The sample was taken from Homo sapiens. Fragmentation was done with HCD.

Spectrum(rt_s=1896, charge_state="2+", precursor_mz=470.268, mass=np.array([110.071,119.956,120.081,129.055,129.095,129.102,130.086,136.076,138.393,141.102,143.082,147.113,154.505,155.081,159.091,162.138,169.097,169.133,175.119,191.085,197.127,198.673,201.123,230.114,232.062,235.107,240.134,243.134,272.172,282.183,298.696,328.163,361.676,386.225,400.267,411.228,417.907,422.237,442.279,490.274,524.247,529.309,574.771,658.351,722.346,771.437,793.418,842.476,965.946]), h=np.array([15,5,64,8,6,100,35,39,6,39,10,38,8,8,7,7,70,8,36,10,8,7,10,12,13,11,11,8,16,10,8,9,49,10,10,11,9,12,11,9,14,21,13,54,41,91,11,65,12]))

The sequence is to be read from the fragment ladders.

Taking the precursor at m/z 470.268 with its charge of 2+, we get a neutral mass of 938.521 Da.

The y ions, taken from the C-terminus, build up from water plus a proton (19.018):
y1 175.119: +156.101 = R
y2 272.172: +97.053 = P
y3 400.267: +128.095 = K
y4 529.309: +129.042 = E
y5 658.351: +129.042 = E
y6 771.437: +113.086 = L/I
y7 842.476: +71.039 = A
What is left from the last y ion to MH+: 97.05 = P

Beginning at a proton (1.007), read the b ions from the N-terminus:
b2 169.097: +168.090 = possibly A + P (order not shown)
b3 282.183: +113.086 = L/I
b4 411.228: +129.045 = E

The peptide comes out as PALEEKPR, calculated mass 938.519 Da. The steps do not tell L from I, so the letters chosen there are not shown by the ladders.

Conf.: 99%
Fragment annotation:
771.437  y6
169.097  b2
842.476  y7
658.351  y5
141.102  a2
175.119  y1
529.309  y4
272.172  y2
411.228  b4
400.267  y3
282.183  b3
386.225  y6²⁺